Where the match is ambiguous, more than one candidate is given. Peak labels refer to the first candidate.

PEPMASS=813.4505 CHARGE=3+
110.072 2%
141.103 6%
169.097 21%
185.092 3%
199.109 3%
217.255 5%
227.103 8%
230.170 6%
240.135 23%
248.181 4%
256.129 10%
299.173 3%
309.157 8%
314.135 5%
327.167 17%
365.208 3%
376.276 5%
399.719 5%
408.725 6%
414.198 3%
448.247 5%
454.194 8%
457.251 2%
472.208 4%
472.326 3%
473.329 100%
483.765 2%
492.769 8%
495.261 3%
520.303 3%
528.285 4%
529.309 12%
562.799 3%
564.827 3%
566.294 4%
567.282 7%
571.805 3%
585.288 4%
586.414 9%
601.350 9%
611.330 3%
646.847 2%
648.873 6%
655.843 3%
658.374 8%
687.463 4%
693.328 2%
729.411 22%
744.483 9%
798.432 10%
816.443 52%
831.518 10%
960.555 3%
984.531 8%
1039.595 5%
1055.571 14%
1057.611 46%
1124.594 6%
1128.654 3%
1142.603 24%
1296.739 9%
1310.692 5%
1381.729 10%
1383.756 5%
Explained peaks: 376.276 y1; 473.329 y2; 586.414 y3; 687.463 y4; 744.483 y5; 831.518 y6; 960.555 y7; 1057.611 y8; 529.309 y8++; 1128.654 y9; 564.827 y9++; 1296.739 y11; 648.873 y11++; 601.350 b5; 658.374 b6; 729.411 b7; 816.443 b8; 984.531 b10; 1055.571 b11; 1142.603 b12; 1310.692 b14; 1381.729 b15; 1039.595 y8-H2O; 520.303 y8-H2O++; 798.432 b8-H2O; 1124.594 b12-H2O; 141.103 internal PA-CO; 169.097 internal PA; 185.092 internal SP; 199.109 internal PE-CO; 227.103 internal PE; 240.135 internal PAA; 256.129 internal ASP; 314.135 internal PES; 327.167 internal ASPA; 472.208 internal PESGT; 495.261 internal PAASPA; 585.288 internal PESGTI; 230.170 tag ion
Best candidate: [TMT6plex]-AASAAGASPAASPAAPESGTIPK[TMT6plex] (near certain)
Modifications: a TMT 6/10/11-plex tag on the N-terminus and a TMT 6/10/11-plex tag on K23
Chemical formula: C100[13C]8H178N26[15N]2O35
Precursor error: +3.2 ppm
Intensity explained: 83%
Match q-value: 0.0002
From protein: Alkyldihydroxyacetonephosphate synthase, peroxisomal (Agps, Q9EQR2)
Location: 49-71
Species: Rattus norvegicus
Observed mass: 2437.330 Da

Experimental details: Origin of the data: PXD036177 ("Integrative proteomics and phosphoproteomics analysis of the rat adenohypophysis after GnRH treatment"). The origin of the sample is Rattus norvegicus. Sample details: material: adenohypophysis; multiplexed conditions: negative control and GnRH (gonadorelin) treated. The proteins underwent trypsin digestion. Fragmentation by HCD; spectra measured on Q Exactive HF.